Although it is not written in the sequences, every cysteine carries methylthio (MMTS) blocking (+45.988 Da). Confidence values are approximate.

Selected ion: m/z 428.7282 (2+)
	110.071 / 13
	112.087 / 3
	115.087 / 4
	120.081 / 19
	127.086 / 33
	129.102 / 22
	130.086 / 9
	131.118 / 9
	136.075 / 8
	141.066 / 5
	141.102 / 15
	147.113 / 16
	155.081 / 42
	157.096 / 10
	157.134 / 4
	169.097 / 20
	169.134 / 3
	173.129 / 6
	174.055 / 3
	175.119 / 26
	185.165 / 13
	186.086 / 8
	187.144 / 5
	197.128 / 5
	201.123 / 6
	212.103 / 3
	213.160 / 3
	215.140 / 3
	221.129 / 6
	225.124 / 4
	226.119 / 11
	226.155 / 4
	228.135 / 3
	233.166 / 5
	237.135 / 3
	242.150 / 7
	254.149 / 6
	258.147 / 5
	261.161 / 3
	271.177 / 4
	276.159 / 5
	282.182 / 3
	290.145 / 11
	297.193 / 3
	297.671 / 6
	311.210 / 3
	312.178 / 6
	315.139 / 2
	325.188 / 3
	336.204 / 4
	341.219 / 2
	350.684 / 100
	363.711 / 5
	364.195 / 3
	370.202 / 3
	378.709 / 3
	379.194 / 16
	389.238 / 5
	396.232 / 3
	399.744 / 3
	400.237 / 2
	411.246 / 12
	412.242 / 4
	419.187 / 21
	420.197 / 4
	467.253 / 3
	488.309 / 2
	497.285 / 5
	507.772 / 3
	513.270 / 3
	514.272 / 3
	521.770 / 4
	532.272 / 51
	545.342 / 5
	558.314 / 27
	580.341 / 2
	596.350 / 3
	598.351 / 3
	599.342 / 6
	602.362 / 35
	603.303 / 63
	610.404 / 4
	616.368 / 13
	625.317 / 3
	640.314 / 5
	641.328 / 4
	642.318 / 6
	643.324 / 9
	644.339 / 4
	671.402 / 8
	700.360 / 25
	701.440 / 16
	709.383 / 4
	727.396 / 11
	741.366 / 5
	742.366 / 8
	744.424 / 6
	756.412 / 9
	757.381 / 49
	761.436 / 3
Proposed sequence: VGPAIEDR
Match probability: 99%
Alternative assignments: none close
Formula: C36H61N11O13
Monoisotopic mass: 855.4450 Da
Error: -3.7 ppm
Bond coverage: 7 of 7
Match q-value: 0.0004
Organism: Rattus norvegicus
Measured neutral mass: 855.442 Da
Residues the ladder does not order: none
Matched peaks: y6++ 350.68, y5 603.30, y4 532.27, y7 757.38, int. GP 155.08, int. GP-CO 127.09, y1 175.12, y6 700.36, a2 129.10, y3 419.19, int. PA 169.10, y7++ 379.19, int. PA-CO 141.10, y2 290.15, int. GPA 226.12, b2 157.10, b3 254.15, a3 226.16, int. PAI 282.18, a4 297.19, b4 325.19, imm R-NH3 112.09

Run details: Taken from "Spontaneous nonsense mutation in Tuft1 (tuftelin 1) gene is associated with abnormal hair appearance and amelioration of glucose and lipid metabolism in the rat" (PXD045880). Sample: Rattus norvegicus. Conditions of this sample: strain: BXH6 recombinant inbred; material: liver; genotype: Tuft1 nonsense mutant. Proteolysis was carried out with trypsin. Peptides were fragmented with HCD and the spectra were recorded on Orbitrap Exploris 480.